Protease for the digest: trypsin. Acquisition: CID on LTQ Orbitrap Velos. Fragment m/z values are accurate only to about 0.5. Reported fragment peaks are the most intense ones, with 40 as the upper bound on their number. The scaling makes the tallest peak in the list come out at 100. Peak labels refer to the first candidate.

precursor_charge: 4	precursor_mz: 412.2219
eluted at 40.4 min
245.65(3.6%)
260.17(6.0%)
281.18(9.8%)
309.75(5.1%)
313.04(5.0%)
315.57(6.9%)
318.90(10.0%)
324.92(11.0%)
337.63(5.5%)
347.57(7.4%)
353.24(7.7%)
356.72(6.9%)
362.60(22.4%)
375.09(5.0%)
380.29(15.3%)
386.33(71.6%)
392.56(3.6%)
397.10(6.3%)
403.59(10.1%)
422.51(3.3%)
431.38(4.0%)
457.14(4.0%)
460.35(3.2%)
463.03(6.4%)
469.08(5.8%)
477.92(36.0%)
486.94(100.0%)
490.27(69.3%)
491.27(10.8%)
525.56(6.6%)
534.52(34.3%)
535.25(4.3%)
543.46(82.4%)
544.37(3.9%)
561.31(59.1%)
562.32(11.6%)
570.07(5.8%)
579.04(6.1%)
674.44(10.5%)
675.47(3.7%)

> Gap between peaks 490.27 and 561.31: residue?
The gap equals 71.04 and corresponds to alanine (A), which has a residue mass of 71.04.

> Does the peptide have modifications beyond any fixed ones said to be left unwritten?
No modifications to list.

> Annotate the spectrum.
260.17: y2
490.27: y4
561.31: y5
281.18: y5²⁺
674.44: y6
486.94: b8²⁺
324.92: b8³⁺
543.46: b9²⁺
362.60: b9³⁺
579.04: b10²⁺
386.33: b10³⁺
477.92: b8-H2O²⁺
534.52: b9-H2O²⁺
491.27: y4 iso1
562.32: y5 iso1
675.47: y6 iso1

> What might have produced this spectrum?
{"EKEKDLTQLADDIK": "99%"}

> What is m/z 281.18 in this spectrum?
Peak at m/z 281.18, assigned y5²⁺: the last 5 residues (ADDIK), charge 2+.